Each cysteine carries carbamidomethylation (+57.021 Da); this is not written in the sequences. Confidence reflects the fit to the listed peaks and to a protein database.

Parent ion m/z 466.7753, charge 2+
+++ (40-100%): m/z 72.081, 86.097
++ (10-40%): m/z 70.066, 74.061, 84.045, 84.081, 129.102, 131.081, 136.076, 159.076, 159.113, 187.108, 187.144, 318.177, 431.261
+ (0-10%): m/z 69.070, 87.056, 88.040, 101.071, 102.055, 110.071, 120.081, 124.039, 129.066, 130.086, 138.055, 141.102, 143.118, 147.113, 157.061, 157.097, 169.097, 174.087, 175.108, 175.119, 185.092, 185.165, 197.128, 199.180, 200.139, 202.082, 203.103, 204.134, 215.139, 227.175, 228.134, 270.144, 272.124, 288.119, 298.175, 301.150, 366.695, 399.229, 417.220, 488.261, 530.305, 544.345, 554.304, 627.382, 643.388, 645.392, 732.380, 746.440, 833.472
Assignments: 147.113: y1+, 204.134: y2+, 318.177: y3+, 431.261: y4+, 544.345: y5+, 645.392: y6+, 746.440: y7+, 833.472: y8+, 187.108: b2+, 129.102: y1-H2O+, 130.086: y1-NH3+, 301.150: y3-NH3+, 627.382: y6-H2O+, 169.097: b2-H2O+, 270.144: b3-H2O+, 159.113: a2+, 175.108: int. TT-CO, 185.092: int. TT-H2O, 187.144: int. TI-CO, 197.128: int. TI-H2O, 199.180: int. II-CO, 200.139: int. IN-CO, 203.103: int. TT, 215.139: int. TI, 227.175: int. II, 228.134: int. IN, 72.081: Imm-V, 74.061: Imm-T, 84.081: Imm-K-NH3, 86.097: Imm-L/I, 87.056: Imm-N
Putative peptide: VSTTIINGK
Confidence in the match: 99%
Mods: none; Elemental formula: C40H73N11O14; Precursor error: +2.4 ppm; Intensity explained: 68%; Protein: Amidohydrolase (Cthe_1777, A3DGB9); Residues: 381-389; Neutral mass: 931.536 Da

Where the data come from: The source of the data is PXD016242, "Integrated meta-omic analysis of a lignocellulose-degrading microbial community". Conditions of this sample: organism: SEM1b microbial consortium (Ruminiclostridium thermocellum, Coprothermobacter proteolyticus, Methanothermobacter thermautotrophicus and others); material: cells from culture; medium: spruce cellulose medium; time: 23 h. Cleavage enzyme: trypsin. MS2 spectra: HCD, acquired on Q Exactive.